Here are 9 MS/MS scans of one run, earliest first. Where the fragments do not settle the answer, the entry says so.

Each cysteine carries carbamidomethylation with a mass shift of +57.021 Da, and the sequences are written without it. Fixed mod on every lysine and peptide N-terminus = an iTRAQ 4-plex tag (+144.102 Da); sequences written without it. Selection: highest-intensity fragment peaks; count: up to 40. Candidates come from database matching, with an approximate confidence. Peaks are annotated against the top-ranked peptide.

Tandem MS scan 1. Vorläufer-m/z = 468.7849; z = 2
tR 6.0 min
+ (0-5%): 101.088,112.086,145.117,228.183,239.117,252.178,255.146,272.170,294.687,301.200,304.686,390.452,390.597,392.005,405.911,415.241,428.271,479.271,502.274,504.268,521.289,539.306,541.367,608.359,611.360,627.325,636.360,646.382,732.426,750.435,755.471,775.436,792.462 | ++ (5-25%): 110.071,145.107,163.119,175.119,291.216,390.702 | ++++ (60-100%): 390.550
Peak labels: no ion series assigned
Leading candidate: unidentified

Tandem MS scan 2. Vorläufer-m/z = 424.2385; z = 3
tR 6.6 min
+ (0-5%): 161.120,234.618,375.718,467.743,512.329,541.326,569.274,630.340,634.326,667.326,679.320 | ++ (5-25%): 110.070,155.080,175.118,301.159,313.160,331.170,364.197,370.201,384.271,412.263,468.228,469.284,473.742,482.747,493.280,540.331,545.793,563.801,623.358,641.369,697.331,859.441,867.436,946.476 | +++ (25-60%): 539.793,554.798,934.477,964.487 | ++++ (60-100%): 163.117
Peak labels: no ion series assigned
Leading candidate: unassigned

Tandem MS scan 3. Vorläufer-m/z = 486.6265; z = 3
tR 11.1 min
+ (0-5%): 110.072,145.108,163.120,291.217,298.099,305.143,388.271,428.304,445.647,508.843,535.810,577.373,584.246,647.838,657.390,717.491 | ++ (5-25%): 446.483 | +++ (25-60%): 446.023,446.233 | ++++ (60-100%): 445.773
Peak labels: y1 = 291.217 | y2 = 388.271 | y4 = 717.491 | y7 2+ = 508.843 | y8 2+ = 577.373 | b1 = 305.143 | b7 2+ = 535.810 | immonium H = 110.072
Leading candidate: CHSLVGKPK
Confidence: highly likely, 90%
Close rivals: none
Mods: only the fixed ones; Chemical formula: C56[13C]9H112N17[15N]3O15S; Calculated mass: 1456.8550 Da; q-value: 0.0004; Source protein: Caspase-6 (CASP6, P55212)

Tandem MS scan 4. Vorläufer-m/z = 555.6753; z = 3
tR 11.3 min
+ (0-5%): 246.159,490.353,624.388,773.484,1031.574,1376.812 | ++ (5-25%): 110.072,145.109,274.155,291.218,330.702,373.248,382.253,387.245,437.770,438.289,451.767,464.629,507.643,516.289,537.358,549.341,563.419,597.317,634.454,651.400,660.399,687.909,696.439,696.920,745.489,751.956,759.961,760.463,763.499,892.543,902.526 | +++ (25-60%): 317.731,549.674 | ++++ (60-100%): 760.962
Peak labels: y1 = 291.218 | y2 = 563.419 | y3 = 634.454 | y3 2+ = 317.731 | y4 = 763.499 | y4 2+ = 382.253 | y5 = 892.543 | y8 2+ = 696.439 | y8 3+ = 464.629 | b1 = 274.155 | b3 = 660.399 | b3 2+ = 330.702 | b4 = 773.484 | b4 2+ = 387.245 | b5 = 902.526 | b5 2+ = 451.767 | b6 = 1031.574 | b6 2+ = 516.289 | b8 2+ = 687.909 | y4-H2O = 745.489 | y4-H2O 2+ = 373.248 | y5-H2O 2+ = 437.770 | a1 = 246.159 | prec-H2O 3+ = 549.674 | whole tag = 145.109
Leading candidate: EKNLEEAKK
Confidence: almost certain, 99%
Close rivals: none
Mods: only the fixed ones; Chemical formula: C62[13C]12H129N17[15N]4O21; Calculated mass: 1663.9956 Da; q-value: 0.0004; Source protein: Asparagine--tRNA ligase, cytoplasmic (NARS1, O43776)

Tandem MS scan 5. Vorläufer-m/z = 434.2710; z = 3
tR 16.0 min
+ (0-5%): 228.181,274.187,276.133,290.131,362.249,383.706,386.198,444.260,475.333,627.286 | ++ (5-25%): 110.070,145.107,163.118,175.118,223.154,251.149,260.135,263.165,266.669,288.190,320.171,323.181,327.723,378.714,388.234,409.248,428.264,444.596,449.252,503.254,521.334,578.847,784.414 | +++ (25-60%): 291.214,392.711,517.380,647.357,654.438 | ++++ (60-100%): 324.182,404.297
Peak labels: y1 = 291.214 | y2 = 404.297 | y3 = 517.380 | y4 = 654.438 | y4 2+ = 327.723 | y6 2+ = 521.334 | b1 = 260.135 | b2 2+ = 266.669 | b3 = 647.357 | b3 2+ = 324.182 | b4 = 784.414 | b4 2+ = 392.711 | b5 2+ = 449.252 | y1-NH3 = 274.187 | b4-H2O 2+ = 383.706 | prec-H2O 3+ = 428.264 | internal HL-CO = 223.154 | internal HL = 251.149 | immonium H = 110.070
Leading candidate: DKDHLLK
Confidence: almost certain, 99%
Close rivals: none
Mods: only the fixed ones; Chemical formula: C50[13C]9H101N14[15N]3O15; Calculated mass: 1299.7876 Da; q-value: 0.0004; Source protein: Histone-lysine N-methyltransferase NSD2 (NSD2, O96028)

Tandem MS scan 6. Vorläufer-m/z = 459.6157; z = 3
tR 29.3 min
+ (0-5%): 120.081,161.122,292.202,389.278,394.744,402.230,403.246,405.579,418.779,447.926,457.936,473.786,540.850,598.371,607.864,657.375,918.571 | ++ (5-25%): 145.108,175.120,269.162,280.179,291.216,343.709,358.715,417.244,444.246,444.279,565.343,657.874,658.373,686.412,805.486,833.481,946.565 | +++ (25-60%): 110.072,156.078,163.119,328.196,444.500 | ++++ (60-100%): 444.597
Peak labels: no ion series assigned
Leading candidate: not identified

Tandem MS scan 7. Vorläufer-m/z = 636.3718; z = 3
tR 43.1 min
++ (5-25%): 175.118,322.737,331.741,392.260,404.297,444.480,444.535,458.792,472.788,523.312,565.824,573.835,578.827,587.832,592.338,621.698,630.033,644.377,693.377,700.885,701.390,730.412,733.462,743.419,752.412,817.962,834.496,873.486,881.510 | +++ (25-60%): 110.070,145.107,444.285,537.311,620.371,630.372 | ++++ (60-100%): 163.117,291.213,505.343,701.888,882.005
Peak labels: y1 = 291.213 | y2 = 404.297 | y3 = 505.343 | y4 = 620.371 | y6 = 834.496 | b5 2+ = 472.788 | b6 2+ = 537.311 | b7 2+ = 587.832 | b8 2+ = 644.377 | b9 2+ = 701.888 | b10 2+ = 752.412 | b7-H2O 2+ = 578.827 | b9-NH3 2+ = 693.377 | prec-H2O 3+ = 630.372 | whole tag = 145.107
Leading candidate: LKREEETLDTIK
Confidence: almost certain, 99%
Close rivals: none
Mods: only the fixed ones; Chemical formula: C75[13C]9H147N20[15N]3O26; Calculated mass: 1906.1101 Da; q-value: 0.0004

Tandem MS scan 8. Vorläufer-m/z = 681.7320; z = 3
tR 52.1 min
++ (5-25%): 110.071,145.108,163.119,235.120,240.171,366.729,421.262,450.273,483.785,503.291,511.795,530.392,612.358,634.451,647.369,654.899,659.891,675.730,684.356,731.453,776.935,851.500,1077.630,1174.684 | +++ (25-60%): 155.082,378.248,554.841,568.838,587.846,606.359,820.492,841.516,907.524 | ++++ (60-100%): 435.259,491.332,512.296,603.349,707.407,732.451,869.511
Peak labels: y2 = 378.248 | y3 = 491.332 | y4 = 606.359 | y5 = 707.407 | y6 = 820.492 | y7 = 907.524 | y9 = 1077.630 | y10 = 1174.684 | y10 2+ = 587.846 | b2 = 530.392 | b4 = 732.451 | b4 2+ = 366.729 | b5 = 869.511 | b5 2+ = 435.259 | b6 2+ = 483.785 | b7 2+ = 512.296 | b8 2+ = 568.838 | b9 2+ = 612.358 | b12 2+ = 776.935 | y11-H2O 2+ = 647.369 | b5-H2O = 851.500 | b7-H2O 2+ = 503.291 | b9-H2O 2+ = 603.349 | b10-H2O 2+ = 659.891 | a5 = 841.516 | prec-H2O 3+ = 675.730 | internal PG = 155.082 | internal HP = 235.120 | immonium H = 110.071 | whole tag = 145.108
Leading candidate: IKSDHPGISITDLSK
Confidence: almost certain, 99%
Close rivals: none
Mods: only the fixed ones; Chemical formula: C82[13C]9H155N22[15N]3O27; Calculated mass: 2042.1737 Da; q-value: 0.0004; Source protein: FACT complex subunit SSRP1 (SSRP1, Q08945)

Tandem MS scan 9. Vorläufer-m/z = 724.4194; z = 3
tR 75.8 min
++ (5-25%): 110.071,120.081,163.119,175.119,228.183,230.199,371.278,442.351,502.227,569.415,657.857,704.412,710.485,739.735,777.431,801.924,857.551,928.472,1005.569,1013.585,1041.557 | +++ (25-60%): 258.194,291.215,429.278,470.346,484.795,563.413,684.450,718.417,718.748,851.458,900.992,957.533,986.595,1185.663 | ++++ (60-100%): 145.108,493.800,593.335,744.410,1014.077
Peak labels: y1 = 291.215 | y2 = 563.413 | y3 = 710.485 | y4 = 857.551 | y4 2+ = 429.278 | y5 = 986.595 | y5 2+ = 493.800 | y9 2+ = 744.410 | y10 2+ = 801.924 | y11 2+ = 851.458 | y12 2+ = 900.992 | y13 2+ = 957.533 | b1 = 258.194 | b2 = 371.278 | b3 = 470.346 | b4 = 569.415 | b9 = 1185.663 | b9 2+ = 593.335 | b10 2+ = 657.857 | y5-H2O 2+ = 484.795 | a1 = 230.199 | a3 = 442.351 | prec-H2O 3+ = 718.417 | prec-NH3 3+ = 718.748 | internal DRET = 502.227 | immonium F = 120.081 | whole tag = 145.108
Leading candidate: LLVVDRETDEFFKK
Confidence: almost certain, 99%
Close rivals: none
Mods: only the fixed ones; Chemical formula: C92[13C]9H163N22[15N]3O27; Calculated mass: 2170.2363 Da; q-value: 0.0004; Source protein: Na(+)/H(+) exchange regulatory cofactor NHE-RF1 (NHERF1, O14745)

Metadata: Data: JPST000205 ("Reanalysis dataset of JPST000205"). Derived from Homo sapiens. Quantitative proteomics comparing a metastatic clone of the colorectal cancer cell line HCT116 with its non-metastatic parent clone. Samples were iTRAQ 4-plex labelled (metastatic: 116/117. Proteins were proteolysed with trypsin. The measurements were made on LTQ Orbitrap Velos.